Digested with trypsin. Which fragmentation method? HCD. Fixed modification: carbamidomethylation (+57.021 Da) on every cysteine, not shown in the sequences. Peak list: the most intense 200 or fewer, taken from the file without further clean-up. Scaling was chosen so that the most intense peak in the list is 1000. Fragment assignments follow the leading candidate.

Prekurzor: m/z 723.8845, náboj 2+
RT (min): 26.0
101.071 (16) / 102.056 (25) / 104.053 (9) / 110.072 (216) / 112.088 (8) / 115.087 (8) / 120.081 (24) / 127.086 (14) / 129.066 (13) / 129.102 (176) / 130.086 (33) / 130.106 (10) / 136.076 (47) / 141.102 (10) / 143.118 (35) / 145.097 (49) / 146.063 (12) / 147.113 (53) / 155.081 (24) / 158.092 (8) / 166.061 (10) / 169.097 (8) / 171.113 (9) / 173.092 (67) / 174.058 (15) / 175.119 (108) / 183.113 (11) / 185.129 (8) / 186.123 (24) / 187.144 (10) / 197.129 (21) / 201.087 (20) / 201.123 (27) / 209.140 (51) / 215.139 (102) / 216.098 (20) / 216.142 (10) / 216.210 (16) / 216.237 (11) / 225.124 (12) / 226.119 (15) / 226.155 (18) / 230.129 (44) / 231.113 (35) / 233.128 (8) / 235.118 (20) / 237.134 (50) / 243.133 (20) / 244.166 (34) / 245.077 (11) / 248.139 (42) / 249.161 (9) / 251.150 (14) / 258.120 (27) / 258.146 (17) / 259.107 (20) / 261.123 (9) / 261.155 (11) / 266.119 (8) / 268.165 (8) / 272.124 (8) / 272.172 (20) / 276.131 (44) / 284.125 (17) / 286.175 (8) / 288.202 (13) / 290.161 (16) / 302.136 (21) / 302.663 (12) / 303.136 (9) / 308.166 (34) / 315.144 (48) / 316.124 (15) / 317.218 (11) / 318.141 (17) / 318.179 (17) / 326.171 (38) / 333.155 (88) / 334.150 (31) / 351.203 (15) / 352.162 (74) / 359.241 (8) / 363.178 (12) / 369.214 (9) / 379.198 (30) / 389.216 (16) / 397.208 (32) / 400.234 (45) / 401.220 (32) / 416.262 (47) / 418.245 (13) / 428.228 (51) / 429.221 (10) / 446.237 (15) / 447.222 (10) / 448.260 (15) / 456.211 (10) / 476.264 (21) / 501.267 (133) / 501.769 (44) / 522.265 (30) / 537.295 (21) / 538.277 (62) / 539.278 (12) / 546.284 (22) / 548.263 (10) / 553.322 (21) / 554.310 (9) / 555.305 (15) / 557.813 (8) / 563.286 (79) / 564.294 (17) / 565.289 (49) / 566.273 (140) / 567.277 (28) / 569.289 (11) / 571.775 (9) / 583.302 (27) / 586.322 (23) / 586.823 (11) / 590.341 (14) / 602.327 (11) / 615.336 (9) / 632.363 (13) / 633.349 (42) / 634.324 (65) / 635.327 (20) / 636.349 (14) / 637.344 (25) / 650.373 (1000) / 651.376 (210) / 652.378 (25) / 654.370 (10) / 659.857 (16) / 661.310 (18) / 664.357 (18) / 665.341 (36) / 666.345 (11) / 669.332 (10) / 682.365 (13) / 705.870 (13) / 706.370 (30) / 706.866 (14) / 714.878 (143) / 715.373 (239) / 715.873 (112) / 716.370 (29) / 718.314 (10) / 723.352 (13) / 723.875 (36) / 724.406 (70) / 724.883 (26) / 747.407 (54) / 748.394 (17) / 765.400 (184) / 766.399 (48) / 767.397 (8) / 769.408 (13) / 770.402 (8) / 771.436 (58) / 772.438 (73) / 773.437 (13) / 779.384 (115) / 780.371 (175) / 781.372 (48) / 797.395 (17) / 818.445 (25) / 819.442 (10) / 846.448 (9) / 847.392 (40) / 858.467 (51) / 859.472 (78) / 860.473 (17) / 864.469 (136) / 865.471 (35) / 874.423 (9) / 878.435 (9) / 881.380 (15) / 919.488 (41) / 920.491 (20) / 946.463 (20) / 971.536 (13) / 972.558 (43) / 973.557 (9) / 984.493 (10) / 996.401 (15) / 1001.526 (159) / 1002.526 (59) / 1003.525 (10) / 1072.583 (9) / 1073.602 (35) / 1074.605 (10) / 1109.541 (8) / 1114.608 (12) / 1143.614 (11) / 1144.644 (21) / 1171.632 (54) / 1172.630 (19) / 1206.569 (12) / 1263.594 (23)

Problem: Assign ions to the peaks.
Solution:
175.12 y1
288.20 y2
359.24 y3
416.26 y4
553.32 y5
650.37 y6
765.40 y7
864.47 y8
1001.53 y9
501.27 y9^2
1114.61 y10
557.81 y10^2
1171.63 y11
586.32 y11^2
659.86 y12^2
276.13 b2
333.16 b3
446.24 b4
583.30 b5
682.37 b6
797.40 b7
158.09 y1-NH3
633.35 y6-NH3
984.49 y9-NH3
259.11 b2-NH3
315.14 b3-H2O
428.23 b4-H2O
565.29 b5-H2O
566.27 b5-NH3
664.36 b6-H2O
665.34 b6-NH3
779.38 b7-H2O
780.37 b7-NH3
571.78 b11-NH3^2
101.07 a1
248.14 a2
418.25 a4
555.31 a5
654.37 a6
714.88 p-H2O^2
715.37 p-NH3^2
129.07 internal-GA
143.12 internal-GI-CO
171.11 internal-GI
185.13 internal-AI
209.14 internal-HV-CO
235.12 internal-PH
237.13 internal-HV
251.15 internal-IH
352.16 internal-HVD
363.18 internal-PHGA
476.26 internal-PHGAI
110.07 imm(H)
112.09 imm(R-NH3)
120.08 imm(F)
501.77 y9^2+i
567.28 b5-NH3+i
586.82 y11^2+i
651.38 y6+i
652.38 y6+2i
666.35 b6-NH3+i
715.87 p-NH3^2+i
716.37 p-NH3^2+2i
766.40 y7+i
767.40 y7+2i
781.37 b7-NH3+i
865.47 y8+i
1002.53 y9+i
1003.53 y9+2i
1172.63 y11+i

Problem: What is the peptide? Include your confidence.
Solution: QFGIHVDPHGAIR - high
Likely interfering peptide: GKGPYVWDVEGNK (2+), giving y1 147.11, b2 186.12, y2 261.16, y3 318.18, y4 447.22, y5 546.28, b6 602.33, y7 847.39, y8 946.46, y11 1263.59